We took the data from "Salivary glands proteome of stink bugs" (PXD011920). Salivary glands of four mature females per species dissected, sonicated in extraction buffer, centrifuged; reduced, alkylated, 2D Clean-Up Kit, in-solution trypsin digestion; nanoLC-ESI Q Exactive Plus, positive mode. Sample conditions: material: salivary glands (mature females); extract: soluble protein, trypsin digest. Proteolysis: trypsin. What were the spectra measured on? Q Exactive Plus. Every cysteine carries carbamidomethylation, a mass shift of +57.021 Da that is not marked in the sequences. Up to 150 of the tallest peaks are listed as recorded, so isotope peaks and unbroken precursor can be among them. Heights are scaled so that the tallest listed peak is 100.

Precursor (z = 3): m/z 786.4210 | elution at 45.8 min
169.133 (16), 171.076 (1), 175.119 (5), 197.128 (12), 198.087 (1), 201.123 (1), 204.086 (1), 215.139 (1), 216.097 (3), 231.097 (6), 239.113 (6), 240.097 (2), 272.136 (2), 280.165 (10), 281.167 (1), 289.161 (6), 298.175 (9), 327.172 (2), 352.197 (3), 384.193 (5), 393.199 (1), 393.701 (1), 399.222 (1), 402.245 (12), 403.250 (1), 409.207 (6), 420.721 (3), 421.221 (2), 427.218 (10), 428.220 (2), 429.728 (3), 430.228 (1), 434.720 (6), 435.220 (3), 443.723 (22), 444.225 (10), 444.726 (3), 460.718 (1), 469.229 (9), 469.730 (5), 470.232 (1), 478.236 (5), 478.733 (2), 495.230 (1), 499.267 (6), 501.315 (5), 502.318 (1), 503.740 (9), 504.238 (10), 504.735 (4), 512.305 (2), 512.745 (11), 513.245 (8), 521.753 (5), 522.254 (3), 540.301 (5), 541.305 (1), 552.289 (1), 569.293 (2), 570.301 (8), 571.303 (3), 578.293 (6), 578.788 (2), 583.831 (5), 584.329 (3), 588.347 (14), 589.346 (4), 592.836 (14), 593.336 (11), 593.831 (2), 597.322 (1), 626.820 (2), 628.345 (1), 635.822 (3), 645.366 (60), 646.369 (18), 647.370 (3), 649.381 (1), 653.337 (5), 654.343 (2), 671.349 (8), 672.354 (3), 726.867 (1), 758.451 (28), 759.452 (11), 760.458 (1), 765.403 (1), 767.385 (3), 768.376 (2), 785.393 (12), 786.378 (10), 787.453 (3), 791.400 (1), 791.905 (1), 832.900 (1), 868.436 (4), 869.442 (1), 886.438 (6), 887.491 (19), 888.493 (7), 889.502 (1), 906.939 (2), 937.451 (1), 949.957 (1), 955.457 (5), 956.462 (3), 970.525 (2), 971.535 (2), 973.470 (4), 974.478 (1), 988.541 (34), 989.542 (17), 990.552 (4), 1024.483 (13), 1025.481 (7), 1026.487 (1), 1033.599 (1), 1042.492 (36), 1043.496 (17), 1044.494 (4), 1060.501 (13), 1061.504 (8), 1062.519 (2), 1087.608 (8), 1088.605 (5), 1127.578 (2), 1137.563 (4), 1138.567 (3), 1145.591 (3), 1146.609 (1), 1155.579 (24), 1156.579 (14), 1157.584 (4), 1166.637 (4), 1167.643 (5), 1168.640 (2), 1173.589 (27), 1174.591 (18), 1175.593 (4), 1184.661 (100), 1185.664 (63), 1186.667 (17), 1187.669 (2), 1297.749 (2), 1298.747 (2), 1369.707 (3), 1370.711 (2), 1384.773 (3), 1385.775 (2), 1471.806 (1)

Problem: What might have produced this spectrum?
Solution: HTIFATNTSSLPVTDIGTVINR, 0.99

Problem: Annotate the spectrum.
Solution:
mz,ion
169.133,int(PV-CO)
175.119,y1+
197.128,int(PV)
198.087,int(TN-H2O)
201.123,int(SL)
215.139,int(TI)
216.097,int(TN)
239.113,b2+
272.136,y2-NH3+
280.165,int(SLP-H2O)
281.167,int(SLP-H2O) isotope
289.161,y2+
298.175,int(SLP)
327.172,b6-H2O++
352.197,b3+
384.193,b7-H2O++
393.199,b7++
393.701,b7++ isotope
402.245,y3+
403.250,y3+ isotope
434.720,b8-H2O++
435.220,b8-H2O++ isotope
443.723,b8++
444.225,b8++ isotope
444.726,b8++ 2nd isotope
478.236,b9-H2O++
478.733,b9-H2O++ isotope
499.267,b4+
501.315,y4+
502.318,y4+ isotope
521.753,b10-H2O++
522.254,b10-H2O++ isotope
552.289,b5-H2O+
570.301,b5+
571.303,b5+ isotope
578.293,b11-H2O++
583.831,y11-H2O++
584.329,y11-H2O++ isotope
592.836,y11++
593.336,y11++ isotope
626.820,b12-H2O++
635.822,b12++
649.381,y12++
653.337,b6-H2O+
654.343,b6-H2O+ isotope
671.349,b6+
672.354,b6+ isotope
767.385,b7-H2O+
868.436,b8-H2O+
869.442,b8-H2O+ isotope
886.438,b8+
887.491,y8+
888.493,y8+ isotope
889.502,y8+ 2nd isotope
955.457,b9-H2O+
956.462,b9-H2O+ isotope
970.525,y9-H2O+
971.535,y9-H2O+ isotope
973.470,b9+
974.478,b9+ isotope
988.541,y9+
989.542,y9+ isotope
990.552,y9+ 2nd isotope
1042.492,b10-H2O+
1043.496,b10-H2O+ isotope
1044.494,b10-H2O+ 2nd isotope
1060.501,b10+
1061.504,b10+ isotope
1087.608,y10+
1088.605,y10+ isotope
1145.591,a11+
1155.579,b11-H2O+
1156.579,b11-H2O+ isotope
1157.584,b11-H2O+ 2nd isotope
1167.643,y11-NH3+
1168.640,y11-NH3+ isotope
1173.589,b11+
1174.591,b11+ isotope
1175.593,b11+ 2nd isotope
1184.661,y11+
1185.664,y11+ isotope
1186.667,y11+ 2nd isotope
1187.669,y11+ 3rd isotope
1297.749,y12+
1298.747,y12+ isotope
1369.707,b13+
1370.711,b13+ isotope
1384.773,y13+
1385.775,y13+ isotope
1471.806,y14+

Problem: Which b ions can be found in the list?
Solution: b2, b3, b4, b5, b6, b7, b8, b9, b10, b11, b12 and b13.

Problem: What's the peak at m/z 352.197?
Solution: You are looking at b3+ at m/z 352.197, which corresponds to the first 3 residues (HTI), charge 1+.

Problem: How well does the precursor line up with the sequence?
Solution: Expected m/z 786.4202; deviation +1.1 ppm.

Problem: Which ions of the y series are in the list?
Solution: y1, y2, y3, y4, y8, y9, y10, y11, y12, y13 and y14.